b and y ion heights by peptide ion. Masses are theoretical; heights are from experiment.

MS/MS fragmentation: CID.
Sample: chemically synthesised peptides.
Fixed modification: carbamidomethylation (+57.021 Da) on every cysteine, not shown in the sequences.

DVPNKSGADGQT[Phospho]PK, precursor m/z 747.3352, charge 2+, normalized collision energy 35
244.17	50 "y2"
427.18	10 "y8++"
535.25	30 "b11++"
591.76	230 "y11++"
610.26	170 "y5"
640.29	1000 "y12++"
641.33	40 "b6"
689.82	280 "y13++"
698.35	270 "b7"
725.29	40 "y6"
769.38	20 "b8"
796.32	20 "y7"
853.35	70 "y8"
884.41	70 "b9"
940.38	150 "y9"
941.43	50 "b10"
1068.47	20 "y10"
1069.49	20 "b11"
1250.50	20 "b12"
1279.57	20 "y12"

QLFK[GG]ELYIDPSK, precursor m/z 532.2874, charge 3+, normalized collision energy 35
223.62	20 "y4++"
234.14	10 "y2"
242.15	50 "b2"
280.16	50 "y5++"
331.20	330 "y3"
361.69	240 "y6++"
380.70	20 "b5++"
389.22	50 "b3"
418.23	160 "y7++"
437.25	110 "b6++"
446.22	310 "y4"
482.75	100 "y8++"
518.78	150 "b7++"
559.31	730 "y5"
575.32	50 "b8++"
603.82	60 "y9++"
631.36	30 "b4"
632.83	110 "b9++"
677.36	220 "y10++"
722.37	1000 "y6"
724.87	40 "b11++"
733.90	20 "y11++"
760.40	40 "b5"
835.46	70 "y7"
873.48	30 "b6"
964.50	10 "y8"

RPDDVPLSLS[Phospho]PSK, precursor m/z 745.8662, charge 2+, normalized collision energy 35
234.14	70 "y2"
254.16	560 "b2"
331.20	460 "y3"
340.67	220 "b6++"
349.66	10 "y6++"
369.19	520 "b3"
397.21	60 "b7++"
454.73	70 "y8++"
484.22	1000 "b4"
497.27	60 "b9++"
498.20	140 "y4"
504.26	110 "y9++"
561.78	50 "y10++"
583.28	800 "b5"
611.28	100 "y5"
629.30	70 "b11++"
667.82	220 "y12++"
680.34	100 "b6"
698.31	520 "y6"
793.42	220 "b7"
811.40	170 "y7"
880.45	140 "b8"
908.45	530 "y8"
993.54	430 "b9"
1007.52	520 "y9"
1122.54	250 "y10"
1160.53	70 "b10"
1237.57	610 "y11"
1344.62	40 "b12"

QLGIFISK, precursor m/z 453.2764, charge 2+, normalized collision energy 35
234.14	118 "y2"
242.15	59 "b2"
347.23	88 "y3"
494.30	1000 "y4"
664.40	206 "y6"

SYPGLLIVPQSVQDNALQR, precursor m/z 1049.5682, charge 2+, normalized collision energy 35
518.26	10 "b5"
601.34	30 "y5"
631.34	30 "b6"
716.37	30 "y6"
744.43	70 "b7"
843.50	140 "b8"
844.43	110 "y7"
924.52	510 "y17++"
943.50	20 "y8"
1030.53	30 "y9"
1255.64	1000 "y11"
1354.71	270 "y12"
1467.79	80 "y13"
1580.88	40 "y14"

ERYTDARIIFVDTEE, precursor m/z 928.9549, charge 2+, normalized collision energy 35
550.26	20 "b4"
559.80	10 "b9++"
592.25	10 "y5"
633.34	30 "b10++"
665.29	650 "b5"
682.87	60 "b11++"
704.85	10 "y12++"
736.33	10 "b6"
739.31	20 "y6"
740.38	1000 "b12++"
790.91	40 "b13++"
855.43	200 "b14++"
864.43	280 "y14++"
892.43	30 "b7"
1118.60	10 "b9"
1121.58	20 "y9"
1192.62	790 "y10"
1571.76	30 "y13"

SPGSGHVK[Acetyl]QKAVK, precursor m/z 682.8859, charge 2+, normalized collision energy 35
242.11	50 "b3"
246.18	70 "y2"
317.22	90 "y3"
329.15	20 "b4"
445.31	70 "y4"
490.31	50 "y8++"
518.82	50 "y9++"
523.23	30 "b6"
524.78	80 "b10++"
560.30	370 "b11++"
562.33	120 "y10++"
573.37	120 "y5"
590.84	1000 "y11++"
609.83	930 "b12++"
622.29	210 "b7"
639.37	160 "y12++"
743.48	160 "y6"
792.40	160 "b8"
842.55	190 "y7"
920.46	180 "b9"
979.60	120 "y8"
1036.63	110 "y9"
1048.55	140 "b10"
1119.59	80 "b11"
1123.66	80 "y10"
1180.68	50 "y11"
1218.66	100 "b12"

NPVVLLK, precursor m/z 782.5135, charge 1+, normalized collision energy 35
260.20	30 "y2"
311.17	290 "b3"
373.28	200 "y3"
410.24	580 "b4"
472.35	310 "y4"
523.32	1000 "b5"
571.42	80 "y5"
636.41	590 "b6"
668.47	140 "y6"

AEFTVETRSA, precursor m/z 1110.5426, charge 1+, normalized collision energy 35
348.16	10 "b3"
434.24	310 "y4"
548.27	30 "b5"
563.28	10 "y5"
662.35	20 "y6"
677.31	20 "b6"
763.39	30 "y7"
778.36	10 "b7"
910.46	1000 "y8"
934.46	210 "b8"
1021.49	150 "b9"
1039.51	480 "y9"

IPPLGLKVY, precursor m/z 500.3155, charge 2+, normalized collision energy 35
182.08	30 "y1"
211.14	210 "b2"
281.15	30 "y2"
308.20	20 "b3"
346.72	10 "y6++"
360.24	20 "b7++"
395.25	330 "y7++"
409.24	40 "y3"
409.78	120 "b8++"
421.28	80 "b4"
443.77	910 "y8++"
478.30	120 "b5"
522.33	50 "y4"
579.35	150 "y5"
591.39	210 "b6"
692.43	50 "y6"
719.48	80 "b7"
789.49	1000 "y7"
818.55	110 "b8"
886.54	40 "y8"